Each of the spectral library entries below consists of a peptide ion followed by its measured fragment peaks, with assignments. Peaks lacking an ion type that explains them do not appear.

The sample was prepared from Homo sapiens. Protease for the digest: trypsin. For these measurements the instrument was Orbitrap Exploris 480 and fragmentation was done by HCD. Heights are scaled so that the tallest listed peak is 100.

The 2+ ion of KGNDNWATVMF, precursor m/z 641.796
120.081 58 imm F
159.092 13 imm W
166.086 45 y1
297.125 78 y2
435.199 24 b8-H2O^2
715.312 13 b6
869.383 73 b8-H2O
887.393 56 b8
968.461 26 b9-H2O
986.463 100 b9
1117.508 23 b10
Certainty: confident